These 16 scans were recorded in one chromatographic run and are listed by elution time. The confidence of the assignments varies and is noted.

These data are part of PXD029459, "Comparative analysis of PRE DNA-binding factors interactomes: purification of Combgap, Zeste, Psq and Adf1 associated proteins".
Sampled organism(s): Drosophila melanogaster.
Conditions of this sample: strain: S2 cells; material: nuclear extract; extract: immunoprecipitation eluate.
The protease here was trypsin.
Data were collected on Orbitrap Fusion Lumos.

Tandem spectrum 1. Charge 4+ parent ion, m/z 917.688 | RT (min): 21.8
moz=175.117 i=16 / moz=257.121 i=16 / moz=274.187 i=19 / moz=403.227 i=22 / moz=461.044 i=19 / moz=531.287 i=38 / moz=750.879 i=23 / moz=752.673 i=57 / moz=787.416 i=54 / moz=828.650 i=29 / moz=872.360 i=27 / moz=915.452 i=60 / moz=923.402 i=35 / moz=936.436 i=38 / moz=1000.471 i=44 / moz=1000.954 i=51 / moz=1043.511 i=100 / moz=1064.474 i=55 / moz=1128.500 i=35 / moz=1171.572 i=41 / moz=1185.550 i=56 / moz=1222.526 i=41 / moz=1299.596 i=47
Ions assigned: 175.117 (y1), 257.121 (QQ internal), 274.187 (y2), 403.227 (y3), 531.287 (y4), 752.673 (b20(3+)), 787.416 (y6), 872.360 (b8-NH3), 915.452 (y7), 936.436 (b17(2+)), 1043.511 (y8), 1064.474 (b19(2+)), 1128.500 (b20(2+)), 1171.572 (y9)
Call: GKESTDRDQPSEGIQDQQQQLQQQQQQQEVR
Estimated probability: 90%
Next best: nothing close

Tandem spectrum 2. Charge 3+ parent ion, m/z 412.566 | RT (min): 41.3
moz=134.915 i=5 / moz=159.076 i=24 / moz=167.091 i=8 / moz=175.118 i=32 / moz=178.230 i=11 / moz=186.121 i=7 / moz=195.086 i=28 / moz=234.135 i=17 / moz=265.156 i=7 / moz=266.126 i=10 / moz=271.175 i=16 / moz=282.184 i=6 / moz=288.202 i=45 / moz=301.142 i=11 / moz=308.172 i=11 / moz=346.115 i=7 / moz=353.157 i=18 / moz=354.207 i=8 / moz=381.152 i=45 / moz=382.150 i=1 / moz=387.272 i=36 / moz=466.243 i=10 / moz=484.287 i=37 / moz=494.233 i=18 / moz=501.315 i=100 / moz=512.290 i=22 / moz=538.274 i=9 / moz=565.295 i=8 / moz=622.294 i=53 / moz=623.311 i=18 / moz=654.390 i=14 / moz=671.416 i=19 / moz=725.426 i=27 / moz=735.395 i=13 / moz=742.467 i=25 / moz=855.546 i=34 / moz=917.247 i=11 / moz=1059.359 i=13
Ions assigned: 159.076 (a2), 175.118 (y1), 195.086 (GH internal), 266.126 (AGH internal), 271.175 (y2-NH3), 288.202 (y2), 308.172 (GHI internal), 353.157 (a4), 381.152 (b4), 387.272 (y3), 466.243 (b10-NH3(2+)), 484.287 (y4-NH3), 494.233 (b5), 501.315 (y4), 622.294 (b7), 654.390 (y6-NH3), 671.416 (y6), 725.426 (y7-NH3), 742.467 (y7), 855.546 (y8)
Call: DAGHIAGLNVLR
Estimated probability: 99%
Next best: nothing close

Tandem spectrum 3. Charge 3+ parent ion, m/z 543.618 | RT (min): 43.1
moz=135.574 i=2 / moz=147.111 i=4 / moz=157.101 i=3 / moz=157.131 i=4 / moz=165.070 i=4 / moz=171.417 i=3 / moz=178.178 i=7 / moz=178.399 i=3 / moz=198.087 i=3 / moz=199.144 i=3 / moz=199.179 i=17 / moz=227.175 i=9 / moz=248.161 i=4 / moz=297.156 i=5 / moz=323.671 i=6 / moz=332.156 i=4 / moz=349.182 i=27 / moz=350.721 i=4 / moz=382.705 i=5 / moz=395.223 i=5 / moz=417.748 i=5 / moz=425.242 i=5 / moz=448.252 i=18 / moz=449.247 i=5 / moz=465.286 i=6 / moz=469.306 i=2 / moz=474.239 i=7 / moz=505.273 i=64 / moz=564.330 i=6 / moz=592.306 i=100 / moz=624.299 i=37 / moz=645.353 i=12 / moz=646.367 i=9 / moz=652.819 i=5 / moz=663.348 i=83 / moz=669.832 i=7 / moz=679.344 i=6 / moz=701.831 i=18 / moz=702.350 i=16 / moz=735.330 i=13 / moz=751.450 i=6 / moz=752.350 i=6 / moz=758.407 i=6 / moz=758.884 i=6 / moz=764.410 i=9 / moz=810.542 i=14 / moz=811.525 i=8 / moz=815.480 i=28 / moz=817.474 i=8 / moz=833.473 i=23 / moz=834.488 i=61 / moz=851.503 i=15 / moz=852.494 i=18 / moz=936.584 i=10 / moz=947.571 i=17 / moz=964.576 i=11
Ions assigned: 147.111 (y1), 199.179 (a2), 227.175 (b2), 248.161 (y2), 382.705 (b6(2+)), 395.223 (y3), 624.299 (y6), 701.831 (y12(2+)), 735.330 (y7-NH3), 752.350 (y7), 764.410 (b6)
Call: IIKDFM(ox)IQGGDFTK
Estimated probability: 98%
Next best: nothing close

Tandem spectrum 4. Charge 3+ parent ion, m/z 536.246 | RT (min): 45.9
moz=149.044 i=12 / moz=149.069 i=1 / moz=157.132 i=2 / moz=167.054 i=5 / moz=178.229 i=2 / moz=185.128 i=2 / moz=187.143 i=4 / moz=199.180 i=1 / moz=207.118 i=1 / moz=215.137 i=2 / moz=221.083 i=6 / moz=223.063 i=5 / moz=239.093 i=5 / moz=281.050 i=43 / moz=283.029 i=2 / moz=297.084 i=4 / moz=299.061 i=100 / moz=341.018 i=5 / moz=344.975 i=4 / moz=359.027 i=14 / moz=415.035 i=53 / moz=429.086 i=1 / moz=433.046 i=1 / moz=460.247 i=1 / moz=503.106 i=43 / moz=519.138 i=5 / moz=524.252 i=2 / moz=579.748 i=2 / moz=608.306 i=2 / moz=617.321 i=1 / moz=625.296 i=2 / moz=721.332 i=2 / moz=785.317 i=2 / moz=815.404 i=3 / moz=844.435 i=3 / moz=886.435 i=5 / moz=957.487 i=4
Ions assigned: 187.143 (a2), 215.137 (b2), 460.247 (y4-CH4SO), 524.252 (y4), 579.748 (y9(2+)), 625.296 (y5), 721.332 (y6-CH4SO), 785.317 (y6)
Call: TLYAPFEC(cam)TTTM(ox)R
Estimated probability: 90%
Next best: nothing close

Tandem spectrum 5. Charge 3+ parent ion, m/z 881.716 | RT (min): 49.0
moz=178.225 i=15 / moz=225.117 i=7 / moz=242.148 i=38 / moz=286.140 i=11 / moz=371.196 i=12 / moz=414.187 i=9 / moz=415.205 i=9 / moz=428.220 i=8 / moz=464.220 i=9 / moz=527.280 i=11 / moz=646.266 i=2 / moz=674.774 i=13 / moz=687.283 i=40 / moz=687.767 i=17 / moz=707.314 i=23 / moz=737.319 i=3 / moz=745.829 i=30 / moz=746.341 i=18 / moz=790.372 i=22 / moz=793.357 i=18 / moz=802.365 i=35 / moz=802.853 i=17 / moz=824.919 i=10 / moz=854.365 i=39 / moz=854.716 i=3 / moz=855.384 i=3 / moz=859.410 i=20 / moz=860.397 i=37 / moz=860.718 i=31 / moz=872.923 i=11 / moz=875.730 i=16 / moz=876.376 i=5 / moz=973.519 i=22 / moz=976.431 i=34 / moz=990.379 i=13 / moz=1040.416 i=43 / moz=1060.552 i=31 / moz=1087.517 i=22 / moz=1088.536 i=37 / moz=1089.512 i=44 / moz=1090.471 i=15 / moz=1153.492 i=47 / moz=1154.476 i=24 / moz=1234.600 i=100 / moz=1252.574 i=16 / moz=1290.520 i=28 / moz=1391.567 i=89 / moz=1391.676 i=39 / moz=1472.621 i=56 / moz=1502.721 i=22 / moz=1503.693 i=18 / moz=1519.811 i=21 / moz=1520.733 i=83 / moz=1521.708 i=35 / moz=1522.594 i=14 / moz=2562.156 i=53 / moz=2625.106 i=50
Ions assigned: 464.220 (y4), 687.283 (b11-H2O(2+)), 687.767 (b11-NH3(2+)), 707.314 (y6), 737.319 (b12-NH3(2+)), 745.829 (b12(2+)), 793.357 (b13-H2O(2+)), 802.365 (b13(2+)), 854.365 (y7), 875.730 (p-H2O(3+)), 976.431 (y8-CH4SO), 990.379 (b8), 1040.416 (y8), 1089.512 (y9-CH4SO), 1090.471 (b17(2+)), 1153.492 (y9), 1252.574 (y10), 1290.520 (b10), 1391.567 (b11), 1472.621 (b12-H2O)
Call: (pyro)-QSYVNHDYYHTVLWM(ox)NEAM(ox)AR
Estimated probability: 90%
Next best: nothing close

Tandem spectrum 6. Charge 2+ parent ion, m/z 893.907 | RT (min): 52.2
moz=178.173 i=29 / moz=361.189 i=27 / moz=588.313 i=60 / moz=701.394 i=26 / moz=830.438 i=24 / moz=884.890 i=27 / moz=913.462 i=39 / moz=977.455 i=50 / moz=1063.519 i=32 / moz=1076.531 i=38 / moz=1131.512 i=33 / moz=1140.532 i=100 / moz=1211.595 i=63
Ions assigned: 361.189 (y3), 588.313 (y6), 701.394 (y7), 830.438 (y8), 884.890 (p-H2O(2+)), 977.455 (y9), 1076.531 (y10-CH4SO), 1140.532 (y10), 1211.595 (y11)
Call: EAFNNAYM(ox)ELGGLGER
Estimated probability: 90%
Next best: nothing close

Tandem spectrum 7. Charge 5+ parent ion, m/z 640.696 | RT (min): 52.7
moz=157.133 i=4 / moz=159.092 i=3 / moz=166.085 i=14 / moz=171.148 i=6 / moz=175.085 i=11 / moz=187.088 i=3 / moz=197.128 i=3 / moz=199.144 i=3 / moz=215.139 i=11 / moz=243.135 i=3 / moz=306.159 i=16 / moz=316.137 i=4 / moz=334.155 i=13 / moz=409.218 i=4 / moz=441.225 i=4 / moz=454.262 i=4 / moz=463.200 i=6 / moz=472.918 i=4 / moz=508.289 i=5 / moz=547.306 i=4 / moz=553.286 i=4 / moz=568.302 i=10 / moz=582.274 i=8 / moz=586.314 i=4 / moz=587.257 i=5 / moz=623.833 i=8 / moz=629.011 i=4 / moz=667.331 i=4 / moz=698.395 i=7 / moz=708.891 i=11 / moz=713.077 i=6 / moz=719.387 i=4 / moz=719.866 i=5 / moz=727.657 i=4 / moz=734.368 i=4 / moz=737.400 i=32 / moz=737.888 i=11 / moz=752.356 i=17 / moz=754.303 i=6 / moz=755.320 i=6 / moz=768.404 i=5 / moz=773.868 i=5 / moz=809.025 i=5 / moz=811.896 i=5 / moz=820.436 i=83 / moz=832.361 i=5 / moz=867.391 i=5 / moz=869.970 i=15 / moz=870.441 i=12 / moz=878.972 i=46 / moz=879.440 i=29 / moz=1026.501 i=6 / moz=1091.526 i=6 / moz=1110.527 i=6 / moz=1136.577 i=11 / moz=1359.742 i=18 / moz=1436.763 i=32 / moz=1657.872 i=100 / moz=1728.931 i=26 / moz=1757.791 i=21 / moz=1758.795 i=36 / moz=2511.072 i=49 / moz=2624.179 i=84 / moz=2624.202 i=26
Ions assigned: 159.092 (imm W), 306.159 (a2), 334.155 (b2), 441.225 (y3), 463.200 (b3), 582.274 (y10(2+)), 773.868 (y13(2+)), 1026.501 (y9), 1757.791 (y15), 1758.795 (y15 isotope), 2511.072 (y22), 2624.179 (y23)
Call: FWEIISDEHGIDPNGYYHGESALQHER
Estimated probability: 90%
Next best: nothing close

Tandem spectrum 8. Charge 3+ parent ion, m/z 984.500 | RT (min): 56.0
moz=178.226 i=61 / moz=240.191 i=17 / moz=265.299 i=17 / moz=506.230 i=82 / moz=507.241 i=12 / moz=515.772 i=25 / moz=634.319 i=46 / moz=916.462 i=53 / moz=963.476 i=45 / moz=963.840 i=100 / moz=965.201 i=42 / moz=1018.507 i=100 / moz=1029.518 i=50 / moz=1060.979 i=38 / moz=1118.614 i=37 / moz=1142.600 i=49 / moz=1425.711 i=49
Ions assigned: 506.230 (y4), 634.319 (y5), 916.462 (b7), 1018.507 (y9)
Call: M(ox)LREELQLLQEQGSYVGEVVKPM(ox)DK
Estimated probability: 60%
Next best: nothing close

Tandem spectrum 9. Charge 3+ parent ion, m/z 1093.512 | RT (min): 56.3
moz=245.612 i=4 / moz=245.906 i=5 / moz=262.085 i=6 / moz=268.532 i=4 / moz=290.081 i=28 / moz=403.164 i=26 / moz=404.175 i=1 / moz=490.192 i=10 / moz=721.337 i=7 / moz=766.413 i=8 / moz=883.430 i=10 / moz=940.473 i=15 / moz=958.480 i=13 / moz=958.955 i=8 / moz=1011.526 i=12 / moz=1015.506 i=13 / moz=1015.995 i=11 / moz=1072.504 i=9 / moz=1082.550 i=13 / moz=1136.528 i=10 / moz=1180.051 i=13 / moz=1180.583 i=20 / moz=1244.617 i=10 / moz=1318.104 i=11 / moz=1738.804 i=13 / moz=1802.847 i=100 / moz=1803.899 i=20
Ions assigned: 262.085 (a2), 290.081 (b2), 403.164 (b3), 490.192 (b4), 883.430 (y7), 940.473 (y8), 958.480 (y17(2+)), 1015.506 (y18(2+)), 1082.550 (y10), 1180.051 (y21(2+)), 1802.847 (y16)
Call: C(cam)ELSSSQQTDINLPYLTMDAAGPQHM(ox)NLK
Estimated probability: 90%
Next best: nothing close

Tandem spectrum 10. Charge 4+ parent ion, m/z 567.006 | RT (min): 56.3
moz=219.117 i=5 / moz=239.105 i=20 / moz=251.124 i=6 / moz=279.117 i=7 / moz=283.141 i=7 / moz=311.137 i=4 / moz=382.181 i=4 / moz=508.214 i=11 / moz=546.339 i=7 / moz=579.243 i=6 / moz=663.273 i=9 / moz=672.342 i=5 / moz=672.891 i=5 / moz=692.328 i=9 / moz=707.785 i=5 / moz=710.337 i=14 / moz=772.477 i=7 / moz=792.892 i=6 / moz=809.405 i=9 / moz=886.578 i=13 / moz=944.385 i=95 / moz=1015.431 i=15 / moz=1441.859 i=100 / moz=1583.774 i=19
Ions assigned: 283.141 (FY-CO internal), 311.137 (FY internal), 508.214 (y8(2+)), 579.243 (b5-H2O), 663.273 (y10(2+)), 692.328 (b6-H2O), 710.337 (b6), 809.405 (b7), 944.385 (y7), 1015.431 (y8)
Call: QHETTLVMFYAPWC(cam)GHC(cam)K
Estimated probability: 90%
Next best: nothing close

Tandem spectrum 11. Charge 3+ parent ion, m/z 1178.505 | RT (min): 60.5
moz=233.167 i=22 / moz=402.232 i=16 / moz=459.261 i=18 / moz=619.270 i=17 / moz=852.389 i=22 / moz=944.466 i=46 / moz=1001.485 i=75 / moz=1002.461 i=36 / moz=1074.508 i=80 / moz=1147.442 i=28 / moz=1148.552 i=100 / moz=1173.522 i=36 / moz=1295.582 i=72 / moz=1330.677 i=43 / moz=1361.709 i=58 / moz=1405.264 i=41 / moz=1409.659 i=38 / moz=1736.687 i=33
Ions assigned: 233.167 (a2), 402.232 (y4), 459.261 (y5), 944.466 (y9), 1001.485 (y10), 1148.552 (y11), 1295.582 (y12), 1736.687 (b15)
Call: LFDC(cam)SLDQTDMHGESPYEIM(ox)FGPDIC(cam)GPGTK
Estimated probability: 60%
Next best: nothing close

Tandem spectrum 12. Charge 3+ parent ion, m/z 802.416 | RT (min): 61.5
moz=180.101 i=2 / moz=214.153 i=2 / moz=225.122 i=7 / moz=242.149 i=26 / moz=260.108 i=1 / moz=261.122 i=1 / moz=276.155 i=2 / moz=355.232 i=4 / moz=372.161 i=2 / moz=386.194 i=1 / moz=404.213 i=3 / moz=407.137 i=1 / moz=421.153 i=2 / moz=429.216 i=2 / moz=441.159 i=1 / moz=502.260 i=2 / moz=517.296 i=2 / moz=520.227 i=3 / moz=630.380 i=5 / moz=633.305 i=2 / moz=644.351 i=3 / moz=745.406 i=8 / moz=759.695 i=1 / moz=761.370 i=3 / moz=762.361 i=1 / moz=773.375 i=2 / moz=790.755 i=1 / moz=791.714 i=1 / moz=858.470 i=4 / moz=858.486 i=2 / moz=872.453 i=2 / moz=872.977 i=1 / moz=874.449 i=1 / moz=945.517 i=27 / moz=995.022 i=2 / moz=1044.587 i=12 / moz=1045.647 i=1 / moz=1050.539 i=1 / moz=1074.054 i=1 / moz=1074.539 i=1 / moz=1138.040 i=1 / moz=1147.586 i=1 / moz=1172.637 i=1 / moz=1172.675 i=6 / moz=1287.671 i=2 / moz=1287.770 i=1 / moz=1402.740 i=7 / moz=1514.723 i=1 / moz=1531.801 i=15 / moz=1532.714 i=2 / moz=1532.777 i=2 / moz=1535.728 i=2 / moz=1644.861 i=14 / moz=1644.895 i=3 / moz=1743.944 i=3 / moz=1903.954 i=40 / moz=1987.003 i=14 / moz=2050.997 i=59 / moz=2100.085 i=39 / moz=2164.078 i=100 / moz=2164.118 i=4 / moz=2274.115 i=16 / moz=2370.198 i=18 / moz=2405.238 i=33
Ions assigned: 214.153 (a2), 225.122 (b2-NH3), 242.149 (b2), 276.155 (y2), 355.232 (b3), 404.213 (y3), 407.137 (M(ox)C(cam)V internal), 421.153 (IM(ox)C(cam) internal), 502.260 (b4), 517.296 (y4), 520.227 (IM(ox)C(cam)V internal), 630.380 (y5), 644.351 (y11(2+)), 745.406 (y6), 761.370 (b6), 858.486 (y7), 874.449 (b7), 945.517 (y8), 1044.587 (y9), 1172.675 (y10), 1402.740 (y12), 1531.801 (y13), 1644.861 (y14), 1743.944 (y15), 1903.954 (y16), 1987.003 (y17-CH4SO), 2050.997 (y17), 2100.085 (y18-CH4SO), 2164.078 (y18), 2274.115 (y19-H2O)
Call: LQIM(ox)C(cam)VIEDDKVSIDLLQEK
Estimated probability: 99%
Next best: nothing close

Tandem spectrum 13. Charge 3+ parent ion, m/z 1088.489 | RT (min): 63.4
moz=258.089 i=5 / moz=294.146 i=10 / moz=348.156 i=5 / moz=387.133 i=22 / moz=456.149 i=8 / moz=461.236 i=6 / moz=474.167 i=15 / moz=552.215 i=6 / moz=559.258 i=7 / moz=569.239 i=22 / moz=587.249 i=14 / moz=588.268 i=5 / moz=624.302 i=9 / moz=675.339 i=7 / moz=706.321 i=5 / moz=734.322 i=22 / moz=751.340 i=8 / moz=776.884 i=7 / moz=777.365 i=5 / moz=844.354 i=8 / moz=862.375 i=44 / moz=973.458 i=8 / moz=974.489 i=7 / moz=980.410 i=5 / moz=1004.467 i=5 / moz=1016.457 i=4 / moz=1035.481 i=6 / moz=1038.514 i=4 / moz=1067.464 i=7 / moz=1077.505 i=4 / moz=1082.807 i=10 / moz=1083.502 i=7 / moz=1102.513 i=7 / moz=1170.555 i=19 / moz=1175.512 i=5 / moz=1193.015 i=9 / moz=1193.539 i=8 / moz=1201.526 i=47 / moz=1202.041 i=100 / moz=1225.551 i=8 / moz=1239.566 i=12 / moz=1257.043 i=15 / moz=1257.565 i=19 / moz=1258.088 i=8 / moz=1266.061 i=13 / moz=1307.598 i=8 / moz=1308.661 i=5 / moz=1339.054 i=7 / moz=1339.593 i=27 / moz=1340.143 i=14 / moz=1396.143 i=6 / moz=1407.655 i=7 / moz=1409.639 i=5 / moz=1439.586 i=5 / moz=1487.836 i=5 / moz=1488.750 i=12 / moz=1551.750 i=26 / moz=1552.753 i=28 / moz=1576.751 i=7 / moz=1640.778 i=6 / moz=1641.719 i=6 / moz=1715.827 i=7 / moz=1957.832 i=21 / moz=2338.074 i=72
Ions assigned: 258.089 (b2), 294.146 (y2), 348.156 (SIM(ox) internal), 387.133 (b3), 456.149 (b4-H2O), 474.167 (b4), 559.258 (a5), 569.239 (b5-H2O), 587.249 (b5), 706.321 (a6), 734.322 (b6), 844.354 (b7-H2O), 862.375 (b7), 973.458 (y8), 1038.514 (y9-CH4SO), 1082.807 (p-NH3(3+)), 1102.513 (y9), 1175.512 (b10-H2O), 1193.015 (y21-NH3(2+)), 1193.539 (b10), 1201.526 (y21(2+)), 1239.566 (y10), 1257.043 (y22-NH3(2+)), 1576.751 (y14-CH4SO), 1957.832 (y17), 2338.074 (y21-CH4SO)
Call: C(cam)PESLFQPSFLGMEAC(cam)GIHETTYNSIM(ox)K
Estimated probability: 90%
Next best: nothing close

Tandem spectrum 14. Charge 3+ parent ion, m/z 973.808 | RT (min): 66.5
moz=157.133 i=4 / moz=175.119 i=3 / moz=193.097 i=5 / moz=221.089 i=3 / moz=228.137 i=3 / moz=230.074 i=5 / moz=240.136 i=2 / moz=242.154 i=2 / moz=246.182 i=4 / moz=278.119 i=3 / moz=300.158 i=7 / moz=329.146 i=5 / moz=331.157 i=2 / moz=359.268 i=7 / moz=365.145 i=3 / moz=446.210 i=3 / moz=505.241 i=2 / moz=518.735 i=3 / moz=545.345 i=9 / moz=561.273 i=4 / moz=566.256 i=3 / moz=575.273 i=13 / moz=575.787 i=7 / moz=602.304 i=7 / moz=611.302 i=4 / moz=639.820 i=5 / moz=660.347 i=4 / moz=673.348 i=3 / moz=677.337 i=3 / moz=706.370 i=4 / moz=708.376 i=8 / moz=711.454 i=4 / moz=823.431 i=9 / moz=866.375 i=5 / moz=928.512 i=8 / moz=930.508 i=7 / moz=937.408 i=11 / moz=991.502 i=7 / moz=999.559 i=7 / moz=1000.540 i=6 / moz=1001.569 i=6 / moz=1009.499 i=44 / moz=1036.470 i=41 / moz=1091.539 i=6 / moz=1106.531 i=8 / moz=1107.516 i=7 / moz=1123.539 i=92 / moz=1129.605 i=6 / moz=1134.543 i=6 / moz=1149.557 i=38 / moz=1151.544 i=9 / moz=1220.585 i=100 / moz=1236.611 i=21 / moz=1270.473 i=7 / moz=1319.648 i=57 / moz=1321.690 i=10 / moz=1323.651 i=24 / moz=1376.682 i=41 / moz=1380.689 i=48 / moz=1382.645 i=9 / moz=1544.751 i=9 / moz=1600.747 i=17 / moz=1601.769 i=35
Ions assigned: 230.074 (b2), 246.182 (y2), 329.146 (b3), 359.268 (y3), 365.145 (GYGS internal), 518.735 (b10(2+)), 545.345 (y4), 575.273 (b11(2+)), 823.431 (y6), 866.375 (b8), 937.408 (b9), 991.502 (y8-H2O), 1009.499 (y8), 1036.470 (b10), 1106.531 (b22(2+)), 1123.539 (y9), 1149.557 (b11), 1220.585 (b12), 1236.611 (y10), 1319.648 (b13), 1323.651 (y11), 1376.682 (b14), 1380.689 (y12), 1600.747 (y14)
Call: NDVDGLDHAVLAVGYGSINGEDYWLVK
Estimated probability: 99%
Next best: nothing close

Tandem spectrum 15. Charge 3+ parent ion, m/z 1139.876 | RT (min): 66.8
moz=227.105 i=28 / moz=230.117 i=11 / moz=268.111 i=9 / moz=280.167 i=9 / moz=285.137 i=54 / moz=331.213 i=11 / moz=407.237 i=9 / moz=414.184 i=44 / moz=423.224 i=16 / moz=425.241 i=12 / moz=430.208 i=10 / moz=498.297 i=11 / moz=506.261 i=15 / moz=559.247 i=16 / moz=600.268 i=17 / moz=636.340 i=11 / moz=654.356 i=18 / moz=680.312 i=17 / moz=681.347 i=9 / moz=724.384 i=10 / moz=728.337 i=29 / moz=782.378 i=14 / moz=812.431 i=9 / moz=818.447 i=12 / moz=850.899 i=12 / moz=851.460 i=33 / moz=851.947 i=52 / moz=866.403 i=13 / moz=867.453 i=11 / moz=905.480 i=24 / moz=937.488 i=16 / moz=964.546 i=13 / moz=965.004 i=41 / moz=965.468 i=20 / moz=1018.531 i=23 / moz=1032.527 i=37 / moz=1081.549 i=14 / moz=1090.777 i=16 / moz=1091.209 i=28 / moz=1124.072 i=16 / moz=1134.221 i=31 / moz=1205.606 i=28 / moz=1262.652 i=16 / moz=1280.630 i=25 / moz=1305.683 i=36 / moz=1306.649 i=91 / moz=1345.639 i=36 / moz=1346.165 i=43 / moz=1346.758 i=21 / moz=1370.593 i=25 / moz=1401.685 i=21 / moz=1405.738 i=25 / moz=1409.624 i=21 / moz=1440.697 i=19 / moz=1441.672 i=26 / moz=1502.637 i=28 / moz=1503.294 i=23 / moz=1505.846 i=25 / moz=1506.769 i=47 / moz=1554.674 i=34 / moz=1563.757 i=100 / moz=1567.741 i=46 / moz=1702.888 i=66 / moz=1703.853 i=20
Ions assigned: 285.137 (b2), 414.184 (b3), 600.268 (b4), 782.378 (y14(2+)), 850.899 (y15(2+)), 1032.527 (y9), 1134.221 (p-NH3(3+)), 1262.652 (y11-H2O), 1280.630 (y11), 1345.639 (y24(2+)), 1563.757 (y14)
Call: FHEWQGNSWVVLFSHPADFTPVC(cam)TTELGR
Estimated probability: 90%
Next best: nothing close

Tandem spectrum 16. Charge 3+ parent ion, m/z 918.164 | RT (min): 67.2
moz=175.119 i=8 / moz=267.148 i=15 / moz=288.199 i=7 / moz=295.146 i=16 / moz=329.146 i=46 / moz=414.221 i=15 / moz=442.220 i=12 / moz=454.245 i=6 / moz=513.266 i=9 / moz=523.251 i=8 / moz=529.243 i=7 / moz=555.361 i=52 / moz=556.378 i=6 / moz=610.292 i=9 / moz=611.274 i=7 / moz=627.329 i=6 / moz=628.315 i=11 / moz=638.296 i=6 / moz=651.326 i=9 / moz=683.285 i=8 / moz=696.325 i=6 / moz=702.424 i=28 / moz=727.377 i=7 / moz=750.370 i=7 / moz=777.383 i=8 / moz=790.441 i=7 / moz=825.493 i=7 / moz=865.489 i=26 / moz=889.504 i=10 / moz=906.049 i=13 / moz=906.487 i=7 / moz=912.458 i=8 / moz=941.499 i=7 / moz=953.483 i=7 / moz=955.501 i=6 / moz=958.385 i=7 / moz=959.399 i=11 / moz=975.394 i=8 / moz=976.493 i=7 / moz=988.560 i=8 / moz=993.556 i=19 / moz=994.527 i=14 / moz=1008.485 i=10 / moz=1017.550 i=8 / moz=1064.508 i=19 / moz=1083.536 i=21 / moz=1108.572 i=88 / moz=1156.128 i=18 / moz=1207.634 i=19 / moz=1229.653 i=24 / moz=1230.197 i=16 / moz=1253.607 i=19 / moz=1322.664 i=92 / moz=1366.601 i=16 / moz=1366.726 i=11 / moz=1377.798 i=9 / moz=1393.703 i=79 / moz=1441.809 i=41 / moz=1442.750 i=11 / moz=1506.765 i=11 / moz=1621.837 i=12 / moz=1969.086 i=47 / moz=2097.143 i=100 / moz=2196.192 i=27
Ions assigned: 267.148 (a2), 295.146 (b2), 414.221 (a3), 442.220 (b3), 638.296 (b5-NH3), 790.441 (y7), 889.504 (y8), 988.560 (y9), 1156.128 (y22(2+)), 1229.653 (y23(2+)), 1377.798 (y13-CH4SO), 1441.809 (y13), 1969.086 (y19)
Call: FFFNVESAGALKPENIVVM(ox)GVQVLK
Estimated probability: 90%
Next best: nothing close